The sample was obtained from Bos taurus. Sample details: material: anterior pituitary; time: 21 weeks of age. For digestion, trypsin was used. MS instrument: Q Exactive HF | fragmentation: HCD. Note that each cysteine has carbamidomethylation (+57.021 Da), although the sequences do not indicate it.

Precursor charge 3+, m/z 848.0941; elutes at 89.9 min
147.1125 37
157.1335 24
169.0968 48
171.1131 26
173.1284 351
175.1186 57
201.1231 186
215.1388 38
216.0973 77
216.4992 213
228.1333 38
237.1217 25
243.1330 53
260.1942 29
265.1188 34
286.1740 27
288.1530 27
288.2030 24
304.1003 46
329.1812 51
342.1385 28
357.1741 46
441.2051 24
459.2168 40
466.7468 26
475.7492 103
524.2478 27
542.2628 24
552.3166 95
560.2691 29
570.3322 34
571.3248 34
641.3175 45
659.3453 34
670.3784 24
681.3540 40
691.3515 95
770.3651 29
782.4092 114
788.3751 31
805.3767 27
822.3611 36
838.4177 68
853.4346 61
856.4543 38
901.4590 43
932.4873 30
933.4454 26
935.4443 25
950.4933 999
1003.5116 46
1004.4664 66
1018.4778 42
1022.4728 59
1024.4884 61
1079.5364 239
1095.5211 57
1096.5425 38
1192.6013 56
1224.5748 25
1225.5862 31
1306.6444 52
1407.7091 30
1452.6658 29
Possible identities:
#1 TVSGNTVEYALTNLEPATEYTLR: 0.99
Mods: none; Formula: C111H176N28O40; Precursor error: +0.2 ppm; Share of listed intensity explained: 74%; Taxon: Bos taurus; Measured neutral mass: 2541.260 Da; Residues whose order the peaks leave open: T1-V2, G4-N5, Y9-A10, Y20-T21
Marked peaks: 169.0968 is int PA | 173.1284 is a2 | 175.1186 is y1 | 201.1231 is b2 | 215.1388 is int LT | 216.0973 is int NT | 228.1333 is int NL | 237.1217 is int YT-CO | 243.1330 is int LE | 265.1188 is int YT | 286.1740 is int ALT | 288.1530 is b3 | 288.2030 is y2 | 329.1812 is int LTN | 357.1741 is int NLE | 441.2051 is b5-H2O | 459.2168 is b5 | 466.7468 is y8-H2O^2+ | 475.7492 is y8^2+ | 542.2628 is b6-H2O | 552.3166 is y4 | 560.2691 is b6 | 641.3175 is b7-H2O | 659.3453 is b7 | 681.3540 is y5 | 770.3651 is b8-H2O | 782.4092 is y6 | 788.3751 is b8 | 853.4346 is y7 | 932.4873 is y8-H2O | 933.4454 is b9-H2O | 950.4933 is y8 | 1004.4664 is b10-H2O | 1022.4728 is b10 | 1079.5364 is y9 | 1192.6013 is y10 | 1306.6444 is y11 | 1407.7091 is y12